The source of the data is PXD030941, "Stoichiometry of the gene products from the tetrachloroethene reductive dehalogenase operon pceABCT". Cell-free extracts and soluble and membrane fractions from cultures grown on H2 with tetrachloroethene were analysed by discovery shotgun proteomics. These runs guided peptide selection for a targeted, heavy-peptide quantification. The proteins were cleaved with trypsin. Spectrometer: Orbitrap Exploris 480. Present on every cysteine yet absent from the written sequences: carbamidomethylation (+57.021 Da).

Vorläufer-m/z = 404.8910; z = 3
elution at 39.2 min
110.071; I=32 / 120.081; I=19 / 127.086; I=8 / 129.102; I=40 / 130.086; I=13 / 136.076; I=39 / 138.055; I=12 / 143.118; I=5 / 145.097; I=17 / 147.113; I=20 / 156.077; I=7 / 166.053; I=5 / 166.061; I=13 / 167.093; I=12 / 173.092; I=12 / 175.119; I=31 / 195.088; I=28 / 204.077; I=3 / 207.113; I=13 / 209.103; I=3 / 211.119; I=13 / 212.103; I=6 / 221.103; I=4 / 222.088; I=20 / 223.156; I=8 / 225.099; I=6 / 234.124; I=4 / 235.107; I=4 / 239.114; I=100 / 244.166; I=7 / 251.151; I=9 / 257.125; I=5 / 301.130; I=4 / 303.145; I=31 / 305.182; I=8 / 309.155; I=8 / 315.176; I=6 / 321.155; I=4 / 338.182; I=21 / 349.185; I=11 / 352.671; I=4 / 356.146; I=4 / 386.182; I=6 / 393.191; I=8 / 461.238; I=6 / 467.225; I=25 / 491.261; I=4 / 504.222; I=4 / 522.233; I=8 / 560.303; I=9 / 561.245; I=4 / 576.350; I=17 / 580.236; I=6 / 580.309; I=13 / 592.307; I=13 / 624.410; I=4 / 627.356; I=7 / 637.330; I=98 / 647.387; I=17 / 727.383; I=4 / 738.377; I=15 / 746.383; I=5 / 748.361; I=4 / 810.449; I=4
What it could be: {"ILHSTADLQSK": 0.60}
Neutral mass: 1211.651 Da
Ion assignments:
- imm H, 110.071
- y1-18, 129.102
- y1-17, 130.086
- y1, 147.113
- y3-17^2+, 173.092
- b7, 738.377